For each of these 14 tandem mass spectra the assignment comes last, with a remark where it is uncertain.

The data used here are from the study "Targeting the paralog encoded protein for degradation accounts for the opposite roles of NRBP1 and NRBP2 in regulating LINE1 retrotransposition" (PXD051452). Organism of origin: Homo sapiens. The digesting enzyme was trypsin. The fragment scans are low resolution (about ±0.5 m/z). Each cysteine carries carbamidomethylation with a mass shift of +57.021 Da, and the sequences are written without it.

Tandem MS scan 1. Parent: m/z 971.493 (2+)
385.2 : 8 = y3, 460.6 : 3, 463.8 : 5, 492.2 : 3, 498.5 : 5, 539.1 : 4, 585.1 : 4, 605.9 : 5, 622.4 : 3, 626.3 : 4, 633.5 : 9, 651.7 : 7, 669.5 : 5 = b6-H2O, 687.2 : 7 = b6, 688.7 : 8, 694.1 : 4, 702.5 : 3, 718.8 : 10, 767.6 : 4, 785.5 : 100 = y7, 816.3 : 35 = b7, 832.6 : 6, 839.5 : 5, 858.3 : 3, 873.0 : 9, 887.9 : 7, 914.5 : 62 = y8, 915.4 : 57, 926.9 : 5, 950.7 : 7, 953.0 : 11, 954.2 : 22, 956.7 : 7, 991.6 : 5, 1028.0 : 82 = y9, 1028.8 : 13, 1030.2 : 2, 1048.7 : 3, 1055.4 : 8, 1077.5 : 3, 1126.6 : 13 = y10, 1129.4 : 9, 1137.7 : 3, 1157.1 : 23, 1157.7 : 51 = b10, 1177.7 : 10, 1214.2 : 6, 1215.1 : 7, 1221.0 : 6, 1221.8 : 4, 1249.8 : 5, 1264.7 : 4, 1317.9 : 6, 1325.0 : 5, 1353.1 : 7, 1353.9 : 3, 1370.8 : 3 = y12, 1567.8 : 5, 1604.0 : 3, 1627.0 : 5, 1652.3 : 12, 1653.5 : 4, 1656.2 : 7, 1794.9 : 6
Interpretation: (+26)-IEFGVDEVIEPSDTLPR
Certainty: fairly confident
Calculated mass: 1940.9731 Da | Intensity explained: 48% | Source protein: Ubiquitin carboxyl-terminal hydrolase 10 (USP10, Q14694)

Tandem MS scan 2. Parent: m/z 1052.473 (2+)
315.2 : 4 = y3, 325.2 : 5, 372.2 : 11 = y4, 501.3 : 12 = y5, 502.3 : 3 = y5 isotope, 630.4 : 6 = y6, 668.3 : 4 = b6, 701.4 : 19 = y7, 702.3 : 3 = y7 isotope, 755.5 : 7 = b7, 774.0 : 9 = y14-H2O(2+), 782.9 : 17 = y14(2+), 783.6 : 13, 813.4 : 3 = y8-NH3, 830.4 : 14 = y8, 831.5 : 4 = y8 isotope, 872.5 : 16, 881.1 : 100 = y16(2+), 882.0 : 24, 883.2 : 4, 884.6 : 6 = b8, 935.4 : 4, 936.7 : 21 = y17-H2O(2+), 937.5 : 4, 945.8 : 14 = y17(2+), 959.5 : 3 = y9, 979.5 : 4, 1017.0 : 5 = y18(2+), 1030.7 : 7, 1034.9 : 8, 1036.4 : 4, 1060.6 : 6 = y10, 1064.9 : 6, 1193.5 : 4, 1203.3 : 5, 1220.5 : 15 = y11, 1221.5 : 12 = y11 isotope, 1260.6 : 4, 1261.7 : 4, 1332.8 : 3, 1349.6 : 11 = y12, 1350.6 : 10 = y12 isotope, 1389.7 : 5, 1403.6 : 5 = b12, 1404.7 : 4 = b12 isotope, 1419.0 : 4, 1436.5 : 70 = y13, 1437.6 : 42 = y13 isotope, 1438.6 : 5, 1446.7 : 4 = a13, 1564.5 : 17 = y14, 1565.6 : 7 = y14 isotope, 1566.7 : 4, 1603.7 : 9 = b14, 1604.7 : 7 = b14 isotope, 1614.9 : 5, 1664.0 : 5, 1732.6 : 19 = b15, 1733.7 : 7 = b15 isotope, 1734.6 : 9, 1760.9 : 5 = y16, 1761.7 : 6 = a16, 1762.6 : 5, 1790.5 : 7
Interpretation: AE(me)EPVKSECTEEAEEGPAK
Certainty: leaning
Close rivals: AEE(me)PVKSECTEEAEEGPAK - doubtful
Source protein: Nuclear receptor corepressor 2 (NCOR2, Q9Y618)

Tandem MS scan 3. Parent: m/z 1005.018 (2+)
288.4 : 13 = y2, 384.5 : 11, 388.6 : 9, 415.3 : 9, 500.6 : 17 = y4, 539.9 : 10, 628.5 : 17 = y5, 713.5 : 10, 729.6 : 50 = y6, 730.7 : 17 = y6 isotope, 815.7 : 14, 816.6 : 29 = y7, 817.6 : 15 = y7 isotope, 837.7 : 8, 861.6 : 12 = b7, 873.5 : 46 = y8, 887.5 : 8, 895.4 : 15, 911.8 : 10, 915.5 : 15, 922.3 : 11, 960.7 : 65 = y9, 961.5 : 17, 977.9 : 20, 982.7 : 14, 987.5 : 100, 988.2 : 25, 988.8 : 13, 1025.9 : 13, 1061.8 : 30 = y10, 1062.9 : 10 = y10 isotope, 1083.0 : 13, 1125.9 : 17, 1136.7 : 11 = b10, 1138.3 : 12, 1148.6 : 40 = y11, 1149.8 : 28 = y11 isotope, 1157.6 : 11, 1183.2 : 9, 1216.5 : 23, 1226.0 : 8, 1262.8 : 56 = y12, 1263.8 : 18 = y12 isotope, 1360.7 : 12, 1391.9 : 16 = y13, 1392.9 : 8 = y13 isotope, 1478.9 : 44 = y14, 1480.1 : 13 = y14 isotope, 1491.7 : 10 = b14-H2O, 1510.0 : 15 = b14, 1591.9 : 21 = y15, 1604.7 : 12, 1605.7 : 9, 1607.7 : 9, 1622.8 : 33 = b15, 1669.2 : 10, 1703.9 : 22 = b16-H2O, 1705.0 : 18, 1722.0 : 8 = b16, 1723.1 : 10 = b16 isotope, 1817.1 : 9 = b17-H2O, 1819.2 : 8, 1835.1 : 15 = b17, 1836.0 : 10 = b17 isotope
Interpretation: IW(kyn)NLSENSTSGSTQLVLR
Certainty: fairly confident
Calculated mass: 2008.0225 Da | Intensity explained: 58% | Source protein: F-box-like/WD repeat-containing protein TBL1XR1 (TBL1XR1, Q9BZK7)

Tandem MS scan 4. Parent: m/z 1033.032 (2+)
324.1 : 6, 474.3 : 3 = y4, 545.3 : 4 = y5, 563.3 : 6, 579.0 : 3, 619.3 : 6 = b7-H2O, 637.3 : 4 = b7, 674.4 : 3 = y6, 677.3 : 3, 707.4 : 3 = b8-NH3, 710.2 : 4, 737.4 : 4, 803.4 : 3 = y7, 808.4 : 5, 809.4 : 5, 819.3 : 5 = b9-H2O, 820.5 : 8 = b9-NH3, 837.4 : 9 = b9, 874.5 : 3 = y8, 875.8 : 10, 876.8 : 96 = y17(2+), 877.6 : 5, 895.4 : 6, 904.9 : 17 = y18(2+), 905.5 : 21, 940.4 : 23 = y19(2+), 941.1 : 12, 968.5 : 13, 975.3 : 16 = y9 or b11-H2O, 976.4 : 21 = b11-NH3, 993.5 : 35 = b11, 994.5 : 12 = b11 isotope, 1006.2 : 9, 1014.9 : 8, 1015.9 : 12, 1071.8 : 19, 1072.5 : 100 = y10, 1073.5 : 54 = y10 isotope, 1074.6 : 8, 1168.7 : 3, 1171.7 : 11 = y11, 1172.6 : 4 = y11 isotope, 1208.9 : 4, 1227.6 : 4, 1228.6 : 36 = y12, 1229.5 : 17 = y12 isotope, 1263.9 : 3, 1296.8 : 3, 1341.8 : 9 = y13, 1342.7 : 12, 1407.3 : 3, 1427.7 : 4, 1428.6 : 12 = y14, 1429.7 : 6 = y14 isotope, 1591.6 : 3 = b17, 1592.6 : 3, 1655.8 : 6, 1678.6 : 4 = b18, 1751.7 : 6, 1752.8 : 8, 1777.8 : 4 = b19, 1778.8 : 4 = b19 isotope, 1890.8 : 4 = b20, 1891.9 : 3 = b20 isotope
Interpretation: GQAGPPESLGVPTAQ(deam)EASVLR
Certainty: confident
Calculated mass: 2064.0487 Da | Intensity explained: 71% | Source protein: Nuclear receptor corepressor 2 (NCOR2, Q9Y618)

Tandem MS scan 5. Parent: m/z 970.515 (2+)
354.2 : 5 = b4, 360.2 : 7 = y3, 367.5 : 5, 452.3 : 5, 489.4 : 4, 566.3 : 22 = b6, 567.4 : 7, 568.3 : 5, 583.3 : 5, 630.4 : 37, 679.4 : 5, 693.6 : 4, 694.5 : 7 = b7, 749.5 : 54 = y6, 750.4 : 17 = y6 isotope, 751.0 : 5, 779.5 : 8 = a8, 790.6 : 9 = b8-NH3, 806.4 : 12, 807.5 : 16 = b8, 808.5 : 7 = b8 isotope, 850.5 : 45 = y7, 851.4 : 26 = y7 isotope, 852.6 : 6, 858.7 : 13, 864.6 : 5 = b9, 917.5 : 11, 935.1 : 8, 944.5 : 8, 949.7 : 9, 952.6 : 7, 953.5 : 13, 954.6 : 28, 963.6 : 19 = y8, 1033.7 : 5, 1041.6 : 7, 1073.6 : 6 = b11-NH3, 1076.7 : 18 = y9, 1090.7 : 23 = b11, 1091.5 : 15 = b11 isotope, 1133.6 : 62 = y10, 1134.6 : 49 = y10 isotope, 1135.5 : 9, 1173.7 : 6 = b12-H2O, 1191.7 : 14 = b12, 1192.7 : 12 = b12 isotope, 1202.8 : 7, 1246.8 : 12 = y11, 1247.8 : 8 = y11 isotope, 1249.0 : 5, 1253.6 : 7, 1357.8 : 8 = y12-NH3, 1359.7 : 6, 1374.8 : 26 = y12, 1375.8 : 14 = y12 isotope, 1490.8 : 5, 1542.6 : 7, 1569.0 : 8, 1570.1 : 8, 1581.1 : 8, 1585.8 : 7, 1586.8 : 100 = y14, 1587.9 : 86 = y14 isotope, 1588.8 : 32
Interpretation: (+26)-AGAKPDQIGIITPYEGQR
Certainty: leaning

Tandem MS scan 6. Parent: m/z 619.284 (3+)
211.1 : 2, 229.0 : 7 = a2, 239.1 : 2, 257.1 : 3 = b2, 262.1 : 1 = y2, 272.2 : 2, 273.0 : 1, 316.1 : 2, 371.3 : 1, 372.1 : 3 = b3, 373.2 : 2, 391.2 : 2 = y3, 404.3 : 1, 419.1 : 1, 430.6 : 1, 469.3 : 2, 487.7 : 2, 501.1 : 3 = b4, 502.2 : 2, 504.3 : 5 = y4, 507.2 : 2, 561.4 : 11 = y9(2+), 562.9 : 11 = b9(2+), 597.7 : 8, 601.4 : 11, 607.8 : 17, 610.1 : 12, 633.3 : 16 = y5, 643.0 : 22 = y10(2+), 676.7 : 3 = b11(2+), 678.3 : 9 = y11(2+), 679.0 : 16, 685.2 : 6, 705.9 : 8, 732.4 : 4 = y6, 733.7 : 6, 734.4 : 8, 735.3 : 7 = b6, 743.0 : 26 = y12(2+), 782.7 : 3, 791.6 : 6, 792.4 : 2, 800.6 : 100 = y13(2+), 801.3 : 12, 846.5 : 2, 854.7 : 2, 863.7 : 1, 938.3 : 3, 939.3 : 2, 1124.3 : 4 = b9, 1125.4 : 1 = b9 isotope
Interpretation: (ac)-DVDEAYM(ox)NKVELESR
Certainty: leaning

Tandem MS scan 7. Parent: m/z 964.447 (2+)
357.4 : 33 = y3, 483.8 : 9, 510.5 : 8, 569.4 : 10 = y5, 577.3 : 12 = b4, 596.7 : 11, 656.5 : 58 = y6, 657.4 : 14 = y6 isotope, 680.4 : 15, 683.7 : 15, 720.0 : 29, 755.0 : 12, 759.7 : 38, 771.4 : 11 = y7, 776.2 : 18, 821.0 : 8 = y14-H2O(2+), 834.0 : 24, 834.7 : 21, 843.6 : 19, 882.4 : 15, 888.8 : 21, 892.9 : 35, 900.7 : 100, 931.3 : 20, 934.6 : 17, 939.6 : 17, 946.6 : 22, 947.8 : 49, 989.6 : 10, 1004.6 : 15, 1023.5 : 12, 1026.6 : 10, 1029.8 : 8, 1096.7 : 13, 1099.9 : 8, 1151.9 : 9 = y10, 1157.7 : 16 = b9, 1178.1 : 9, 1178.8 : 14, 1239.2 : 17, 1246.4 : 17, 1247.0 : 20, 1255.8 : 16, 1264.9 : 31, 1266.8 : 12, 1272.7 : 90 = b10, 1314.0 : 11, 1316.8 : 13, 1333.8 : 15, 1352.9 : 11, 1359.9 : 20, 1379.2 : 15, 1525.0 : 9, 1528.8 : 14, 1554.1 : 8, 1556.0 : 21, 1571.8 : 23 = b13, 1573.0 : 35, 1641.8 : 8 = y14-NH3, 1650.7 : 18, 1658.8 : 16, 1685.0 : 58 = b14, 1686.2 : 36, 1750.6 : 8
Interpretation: (+26)-NECFLSHKDDSPDLPK
Certainty: leaning

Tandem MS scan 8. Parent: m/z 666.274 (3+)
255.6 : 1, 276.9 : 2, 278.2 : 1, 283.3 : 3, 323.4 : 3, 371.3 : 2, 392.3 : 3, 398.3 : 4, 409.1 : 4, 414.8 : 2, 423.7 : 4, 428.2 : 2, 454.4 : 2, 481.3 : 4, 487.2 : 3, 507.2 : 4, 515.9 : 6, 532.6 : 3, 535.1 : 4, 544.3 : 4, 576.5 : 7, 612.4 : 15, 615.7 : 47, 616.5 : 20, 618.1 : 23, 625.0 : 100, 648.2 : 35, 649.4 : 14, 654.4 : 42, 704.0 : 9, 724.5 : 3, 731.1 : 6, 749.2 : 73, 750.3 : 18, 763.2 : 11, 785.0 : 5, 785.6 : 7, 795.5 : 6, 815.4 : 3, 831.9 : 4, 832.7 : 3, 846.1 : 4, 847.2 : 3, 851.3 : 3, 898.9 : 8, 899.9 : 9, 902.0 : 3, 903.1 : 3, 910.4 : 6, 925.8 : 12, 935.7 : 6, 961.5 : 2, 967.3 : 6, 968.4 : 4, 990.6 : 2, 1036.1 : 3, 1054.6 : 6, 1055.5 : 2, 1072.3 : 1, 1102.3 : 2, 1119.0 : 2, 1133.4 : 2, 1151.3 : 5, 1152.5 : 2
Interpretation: none found

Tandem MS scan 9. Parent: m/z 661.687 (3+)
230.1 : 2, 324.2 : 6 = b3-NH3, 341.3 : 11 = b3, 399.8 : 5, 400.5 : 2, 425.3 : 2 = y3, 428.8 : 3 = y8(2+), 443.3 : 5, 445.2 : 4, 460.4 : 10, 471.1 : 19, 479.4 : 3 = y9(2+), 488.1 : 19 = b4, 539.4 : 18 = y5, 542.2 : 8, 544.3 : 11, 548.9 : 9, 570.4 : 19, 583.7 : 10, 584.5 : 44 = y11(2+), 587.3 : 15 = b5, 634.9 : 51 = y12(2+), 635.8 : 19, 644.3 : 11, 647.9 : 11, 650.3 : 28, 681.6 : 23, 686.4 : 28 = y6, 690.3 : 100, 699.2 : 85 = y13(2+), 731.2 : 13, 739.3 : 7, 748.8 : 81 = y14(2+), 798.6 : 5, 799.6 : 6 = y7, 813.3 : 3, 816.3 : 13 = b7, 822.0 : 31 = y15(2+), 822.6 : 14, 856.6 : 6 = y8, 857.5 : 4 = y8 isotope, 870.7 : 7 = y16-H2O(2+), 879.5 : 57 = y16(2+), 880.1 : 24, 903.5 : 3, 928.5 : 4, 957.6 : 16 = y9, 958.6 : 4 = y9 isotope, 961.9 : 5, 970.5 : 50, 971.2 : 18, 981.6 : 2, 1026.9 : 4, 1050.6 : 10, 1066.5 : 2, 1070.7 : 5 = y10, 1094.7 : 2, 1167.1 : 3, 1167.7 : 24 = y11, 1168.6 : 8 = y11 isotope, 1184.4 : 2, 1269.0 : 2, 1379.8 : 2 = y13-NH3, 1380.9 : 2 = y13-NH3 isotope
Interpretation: (+26)-QADFVQTPITGIFGGHIR
Certainty: fairly confident
Calculated mass: 1982.0374 Da | Intensity explained: 54% | Source protein: Ubiquitin carboxyl-terminal hydrolase 10 (USP10, Q14694)

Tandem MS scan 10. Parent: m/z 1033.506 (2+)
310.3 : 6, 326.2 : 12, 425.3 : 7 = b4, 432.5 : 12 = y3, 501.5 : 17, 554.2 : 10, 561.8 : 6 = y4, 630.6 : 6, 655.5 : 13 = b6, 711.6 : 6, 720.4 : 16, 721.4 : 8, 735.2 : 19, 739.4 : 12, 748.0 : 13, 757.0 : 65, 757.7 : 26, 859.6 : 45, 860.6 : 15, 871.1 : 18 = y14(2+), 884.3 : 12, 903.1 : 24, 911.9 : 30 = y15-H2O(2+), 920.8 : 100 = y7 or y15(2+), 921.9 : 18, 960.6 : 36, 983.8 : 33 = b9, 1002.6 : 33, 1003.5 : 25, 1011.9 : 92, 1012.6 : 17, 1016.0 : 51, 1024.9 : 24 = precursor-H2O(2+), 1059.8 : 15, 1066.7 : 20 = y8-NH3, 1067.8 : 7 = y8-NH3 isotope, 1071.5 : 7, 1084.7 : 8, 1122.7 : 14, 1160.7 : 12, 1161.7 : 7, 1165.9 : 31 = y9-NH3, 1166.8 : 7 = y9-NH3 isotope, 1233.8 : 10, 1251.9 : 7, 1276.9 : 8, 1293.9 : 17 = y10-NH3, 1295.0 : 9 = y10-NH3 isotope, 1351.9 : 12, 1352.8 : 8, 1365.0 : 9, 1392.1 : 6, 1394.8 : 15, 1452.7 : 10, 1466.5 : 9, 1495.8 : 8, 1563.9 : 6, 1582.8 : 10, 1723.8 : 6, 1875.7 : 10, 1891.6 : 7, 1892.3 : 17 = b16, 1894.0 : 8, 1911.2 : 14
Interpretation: (+26)-AEVVETTQVYTEEETRR
Certainty: fairly confident
Calculated mass: 2064.9964 Da | Intensity explained: 30% | Source protein: Plectin (PLEC, Q15149)

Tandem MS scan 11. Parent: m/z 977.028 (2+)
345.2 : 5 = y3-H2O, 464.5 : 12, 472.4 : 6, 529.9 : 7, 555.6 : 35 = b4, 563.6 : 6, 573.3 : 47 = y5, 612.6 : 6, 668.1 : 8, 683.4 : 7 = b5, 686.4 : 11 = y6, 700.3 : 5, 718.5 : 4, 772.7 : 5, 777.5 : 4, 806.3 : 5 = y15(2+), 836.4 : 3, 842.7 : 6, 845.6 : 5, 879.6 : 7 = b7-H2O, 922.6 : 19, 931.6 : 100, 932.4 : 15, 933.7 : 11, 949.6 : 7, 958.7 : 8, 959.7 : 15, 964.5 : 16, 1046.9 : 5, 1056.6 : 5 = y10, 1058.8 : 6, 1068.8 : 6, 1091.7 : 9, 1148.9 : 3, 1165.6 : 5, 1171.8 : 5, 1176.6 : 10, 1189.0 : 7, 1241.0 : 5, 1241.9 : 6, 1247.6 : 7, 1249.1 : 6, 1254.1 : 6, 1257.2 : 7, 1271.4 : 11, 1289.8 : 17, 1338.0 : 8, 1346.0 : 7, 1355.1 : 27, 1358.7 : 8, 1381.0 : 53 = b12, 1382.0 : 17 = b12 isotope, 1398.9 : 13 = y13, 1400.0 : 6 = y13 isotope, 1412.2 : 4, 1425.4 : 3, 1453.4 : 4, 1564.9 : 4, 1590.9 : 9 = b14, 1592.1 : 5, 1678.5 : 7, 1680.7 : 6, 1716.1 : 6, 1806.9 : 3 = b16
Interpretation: (+26)-CRPDQLTGLSLLPLSEK
Certainty: fairly confident
Calculated mass: 1952.0401 Da | Intensity explained: 32% | Source protein: Plectin (PLEC, Q15149)

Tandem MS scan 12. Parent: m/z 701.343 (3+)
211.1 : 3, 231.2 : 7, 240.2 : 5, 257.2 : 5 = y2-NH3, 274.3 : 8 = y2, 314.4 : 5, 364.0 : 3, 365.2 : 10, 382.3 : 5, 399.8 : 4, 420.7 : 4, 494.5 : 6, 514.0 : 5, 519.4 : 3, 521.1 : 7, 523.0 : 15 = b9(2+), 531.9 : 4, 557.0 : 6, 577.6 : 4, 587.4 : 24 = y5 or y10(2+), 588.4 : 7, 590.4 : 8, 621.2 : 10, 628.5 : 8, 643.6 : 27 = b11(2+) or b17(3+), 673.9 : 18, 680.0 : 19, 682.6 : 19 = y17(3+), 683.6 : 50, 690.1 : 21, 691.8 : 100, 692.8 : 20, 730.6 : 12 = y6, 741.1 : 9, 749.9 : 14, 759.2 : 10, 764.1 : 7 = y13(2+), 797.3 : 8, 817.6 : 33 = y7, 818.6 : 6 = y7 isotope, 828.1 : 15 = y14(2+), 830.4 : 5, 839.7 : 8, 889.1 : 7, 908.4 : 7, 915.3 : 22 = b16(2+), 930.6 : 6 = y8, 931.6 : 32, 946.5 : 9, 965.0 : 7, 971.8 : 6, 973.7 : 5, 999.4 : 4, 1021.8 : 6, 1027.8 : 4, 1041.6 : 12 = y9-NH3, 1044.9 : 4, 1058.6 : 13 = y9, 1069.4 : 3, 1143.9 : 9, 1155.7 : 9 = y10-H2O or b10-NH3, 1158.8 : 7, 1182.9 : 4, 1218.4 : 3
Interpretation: GYLNKDTHDQLSE(me)PSEVR
Certainty: fairly confident
Calculated mass: 2101.0076 Da | Intensity explained: 31% | Source protein: Plectin (PLEC, Q15149)

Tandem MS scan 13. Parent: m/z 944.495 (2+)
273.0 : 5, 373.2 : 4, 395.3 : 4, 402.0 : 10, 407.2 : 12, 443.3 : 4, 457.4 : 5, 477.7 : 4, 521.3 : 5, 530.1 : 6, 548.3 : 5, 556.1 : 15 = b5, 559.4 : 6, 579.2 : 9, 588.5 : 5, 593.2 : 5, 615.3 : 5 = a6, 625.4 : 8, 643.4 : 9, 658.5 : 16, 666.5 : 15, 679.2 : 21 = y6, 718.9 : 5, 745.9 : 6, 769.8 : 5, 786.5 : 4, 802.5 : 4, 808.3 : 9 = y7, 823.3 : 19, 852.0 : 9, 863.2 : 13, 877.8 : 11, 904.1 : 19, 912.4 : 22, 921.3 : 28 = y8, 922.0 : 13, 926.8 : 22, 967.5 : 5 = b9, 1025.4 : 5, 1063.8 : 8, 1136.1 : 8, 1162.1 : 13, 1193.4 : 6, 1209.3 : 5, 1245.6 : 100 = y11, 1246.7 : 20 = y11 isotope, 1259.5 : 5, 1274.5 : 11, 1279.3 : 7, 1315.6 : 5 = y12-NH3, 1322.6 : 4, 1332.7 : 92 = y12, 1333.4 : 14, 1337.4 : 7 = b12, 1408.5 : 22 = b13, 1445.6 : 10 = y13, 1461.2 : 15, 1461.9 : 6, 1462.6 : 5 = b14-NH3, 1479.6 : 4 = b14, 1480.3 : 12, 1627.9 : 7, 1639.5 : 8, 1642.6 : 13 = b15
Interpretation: GE(me)ELLSPLNLEQAAYAR
Certainty: tentative
Close rivals: GEE(me)LLSPLNLEQAAYAR - tentative
Source protein: Unconventional myosin-Ic (MYO1C, O00159)

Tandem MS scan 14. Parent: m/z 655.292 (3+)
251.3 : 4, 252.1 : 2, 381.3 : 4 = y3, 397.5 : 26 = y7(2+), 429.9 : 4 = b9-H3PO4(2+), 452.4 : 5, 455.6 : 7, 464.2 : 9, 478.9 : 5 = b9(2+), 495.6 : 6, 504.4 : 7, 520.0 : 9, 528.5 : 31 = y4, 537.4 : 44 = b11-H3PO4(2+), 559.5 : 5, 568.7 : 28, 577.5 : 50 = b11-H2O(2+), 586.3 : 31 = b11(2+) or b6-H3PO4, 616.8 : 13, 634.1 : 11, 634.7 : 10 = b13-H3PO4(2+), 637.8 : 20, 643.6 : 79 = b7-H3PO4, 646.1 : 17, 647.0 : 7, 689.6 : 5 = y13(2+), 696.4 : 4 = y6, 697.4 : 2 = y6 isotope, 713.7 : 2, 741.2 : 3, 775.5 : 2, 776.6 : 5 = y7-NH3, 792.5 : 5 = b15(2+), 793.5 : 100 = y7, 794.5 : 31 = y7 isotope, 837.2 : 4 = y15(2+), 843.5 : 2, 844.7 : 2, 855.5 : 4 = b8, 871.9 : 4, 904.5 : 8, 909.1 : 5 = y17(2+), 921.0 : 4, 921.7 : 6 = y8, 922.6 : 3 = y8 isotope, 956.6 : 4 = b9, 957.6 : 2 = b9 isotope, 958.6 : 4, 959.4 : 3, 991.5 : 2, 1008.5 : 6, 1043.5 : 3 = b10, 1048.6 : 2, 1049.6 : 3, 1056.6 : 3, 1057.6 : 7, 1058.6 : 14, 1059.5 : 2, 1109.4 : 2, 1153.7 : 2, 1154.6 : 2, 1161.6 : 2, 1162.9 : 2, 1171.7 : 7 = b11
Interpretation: M(ox)GSKS(ph)PGNTSQPPAFFSK
Certainty: tentative
Close rivals: MGSKS(ph)P(ox)GNTSQPPAFFSK - tentative; M(ox)GS(ph)KSPGNTSQPPAFFSK - doubtful
Source protein: Nuclear receptor corepressor 2 (NCOR2, Q9Y618)